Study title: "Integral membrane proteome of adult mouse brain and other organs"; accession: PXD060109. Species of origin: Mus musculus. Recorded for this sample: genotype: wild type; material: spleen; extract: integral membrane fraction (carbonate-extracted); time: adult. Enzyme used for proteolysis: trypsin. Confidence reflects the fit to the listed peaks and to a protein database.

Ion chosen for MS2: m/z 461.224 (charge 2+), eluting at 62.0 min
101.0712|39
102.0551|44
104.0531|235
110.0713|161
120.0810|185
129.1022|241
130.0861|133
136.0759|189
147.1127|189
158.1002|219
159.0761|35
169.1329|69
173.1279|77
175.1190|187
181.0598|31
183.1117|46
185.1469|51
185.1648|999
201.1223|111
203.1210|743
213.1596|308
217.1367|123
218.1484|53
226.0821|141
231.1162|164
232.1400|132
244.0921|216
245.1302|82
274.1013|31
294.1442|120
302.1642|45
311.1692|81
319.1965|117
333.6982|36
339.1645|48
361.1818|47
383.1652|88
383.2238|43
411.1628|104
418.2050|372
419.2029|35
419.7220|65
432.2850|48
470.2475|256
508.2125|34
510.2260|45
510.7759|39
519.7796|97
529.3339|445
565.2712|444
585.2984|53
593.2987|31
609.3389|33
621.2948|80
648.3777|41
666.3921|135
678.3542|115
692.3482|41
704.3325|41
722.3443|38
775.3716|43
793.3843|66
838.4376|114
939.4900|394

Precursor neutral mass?
The m/z less the proton mass (1.00728), all multiplied by 2, is 920.433 Da.

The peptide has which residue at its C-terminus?
Arginine, i.e. R.

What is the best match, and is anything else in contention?
ENIFGEGR (very strong)

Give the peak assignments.
102.06 [a1] | 120.08 [F immonium] | 175.12 [y1] | 226.08 [b2-H2O] | 232.14 [y2] | 244.09 [b2] | 339.16 [b3-H2O] | 361.18 [y3] | 418.21 [y4] | 565.27 [y5] | 678.35 [y6] | 775.37 [y7-NH3]
Likely co-fragmented peptide: VIMVTGDHPITAK (3+), giving 147.11 [y1] | 213.16 [b2] | 218.15 [y2] | 319.20 [y3] | 529.33 [y5] | 666.39 [y6] | 838.44 [y8] | 939.49 [y9]